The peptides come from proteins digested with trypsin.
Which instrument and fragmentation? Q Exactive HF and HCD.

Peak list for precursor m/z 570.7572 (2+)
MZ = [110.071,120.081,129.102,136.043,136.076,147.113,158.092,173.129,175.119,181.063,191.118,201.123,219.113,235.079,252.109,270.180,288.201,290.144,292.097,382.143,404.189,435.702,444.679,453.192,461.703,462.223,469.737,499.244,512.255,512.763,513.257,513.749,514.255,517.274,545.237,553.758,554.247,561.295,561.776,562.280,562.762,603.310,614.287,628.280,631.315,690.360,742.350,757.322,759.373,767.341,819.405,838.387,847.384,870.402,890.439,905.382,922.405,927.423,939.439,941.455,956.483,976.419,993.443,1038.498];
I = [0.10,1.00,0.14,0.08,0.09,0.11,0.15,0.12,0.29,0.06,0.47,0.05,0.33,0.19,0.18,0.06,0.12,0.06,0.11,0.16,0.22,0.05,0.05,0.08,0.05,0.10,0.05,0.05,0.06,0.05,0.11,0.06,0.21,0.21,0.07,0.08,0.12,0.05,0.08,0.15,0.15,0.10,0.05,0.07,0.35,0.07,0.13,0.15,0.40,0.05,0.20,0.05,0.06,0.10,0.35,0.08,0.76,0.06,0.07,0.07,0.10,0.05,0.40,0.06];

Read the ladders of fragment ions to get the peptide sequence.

The uncharged mass of the precursor at m/z 570.7572 (2+) is 1139.500 Da.

The y series is read from the C-terminus and starts from water plus a proton (19.018):
y1 175.119: +156.101 = R
y2 290.144: +115.025 = D
y3 404.189: +114.045 = N
y4 517.274: +113.085 = L/I
y5 631.315: +114.041 = N
y6 759.373: +128.058 = Q
y7 922.405: +163.032 = M(+31.99)
y8 993.443: +71.038 = A
Spacing between the final y ion and MH+: 147.06 = F

We read the b series from the N-terminus, starting from a proton (1.007):
b2 219.113: +218.106 = a gap that may be A + F (this step gives no order)
b3 382.143: +163.030 = M(+31.99)

The spectrum is assigned to FAM(+31.99)QNLNDR, calculated mass 1139.503 Da. Note that the steps do not separate L from I.

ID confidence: 90%
Fragment ions:
* 120.081 = imm(F)
* 158.092 = y(1)-NH3
* 175.119 = y(1)
* 191.118 = a(2)
* 219.113 = b(2)
* 290.144 = y(2)
* 292.097 = internal M(+31.99)Q
* 382.143 = b(3)
* 404.189 = y(3)
* 453.192 = y(7)-NH3^2
* 461.703 = y(7)^2
* 517.274 = y(4)
* 614.287 = y(5)-NH3
* 631.315 = y(5)
* 742.350 = y(6)-NH3
* 759.373 = y(6)
* 905.382 = y(7)-NH3
* 922.405 = y(7)
* 976.419 = y(8)-NH3
* 993.443 = y(8)